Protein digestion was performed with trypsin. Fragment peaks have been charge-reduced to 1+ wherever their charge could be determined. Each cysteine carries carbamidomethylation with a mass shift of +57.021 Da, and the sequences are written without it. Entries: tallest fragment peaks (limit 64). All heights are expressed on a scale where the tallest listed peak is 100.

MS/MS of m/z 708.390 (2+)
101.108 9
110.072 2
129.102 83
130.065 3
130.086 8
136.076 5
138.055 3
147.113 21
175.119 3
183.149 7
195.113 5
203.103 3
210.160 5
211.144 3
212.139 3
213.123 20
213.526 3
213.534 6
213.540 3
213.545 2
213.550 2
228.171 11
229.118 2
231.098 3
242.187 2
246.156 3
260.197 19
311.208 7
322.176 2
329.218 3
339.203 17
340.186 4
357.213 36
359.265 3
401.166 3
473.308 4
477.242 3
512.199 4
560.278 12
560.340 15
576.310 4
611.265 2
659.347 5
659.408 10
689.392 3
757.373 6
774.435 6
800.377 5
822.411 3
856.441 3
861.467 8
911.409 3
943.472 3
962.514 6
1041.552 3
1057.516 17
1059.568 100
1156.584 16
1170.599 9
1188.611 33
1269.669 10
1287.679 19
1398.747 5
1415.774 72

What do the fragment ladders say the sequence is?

Precursor m/z 708.390, charge 2+, neutral mass 1414.765 Da.

y series (read from the C-terminus; start 19.018, water plus a proton):
y1 147.113: +128.095 = K
y2 260.197: +113.084 = L/I
y3 359.265: +99.068 = V
y4 473.308: +114.043 = N
y5 560.340: +87.032 = S
y6 659.408: +99.068 = V
y7 774.435: +115.027 = D
y8 861.467: +87.032 = S
y9 962.514: +101.047 = T
y10 1059.568: +97.054 = P
y11 1188.611: +129.043 = E
y12 1287.679: +99.068 = V
From the last y ion up to MH+: 128.09 = K

From a start of one proton (1.007), the b ions read from the N-terminal end:
b2 228.171: +227.164 = maybe K + V; order not shown
b3 357.213: +129.042 = E
b? 757.373: +400.160 = a stretch of undetermined residues
b? 856.441: +99.068 = V
b? 943.472: +87.031 = S
b? 1057.516: +114.044 = N
b? 1156.584: +99.068 = V
b? 1269.669: +113.085 = L/I
Delta mass, final b ion to full peptide (MH+ minus water): 128.09 = K

Answer: the peptide is KVEPTSDVSNVLK, with calculated mass 1414.767 Da. Telling L from I takes more than these masses.

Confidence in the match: very strong, 99%
Peak labels:
101.108	a1
129.102	y1-18
130.086	y1-17
147.113	y1
210.160	b2-18
211.144	b2-17
228.171	b2
229.118	VE internal
242.187	y2-18
260.197	y2
329.218	a3
339.203	b3-18
340.186	b3-17
357.213	b3
359.265	y3
401.166	PTSD internal
473.308	y4
560.340	y5
659.408	y6
757.373	b7
774.435	y7
856.441	b8
861.467	y8
943.472	b9
962.514	y9
1041.552	y10-18
1057.516	b10
1059.568	y10
1156.584	b11
1170.599	y11-18
1188.611	y11
1269.669	b12
1287.679	y12
1415.774	p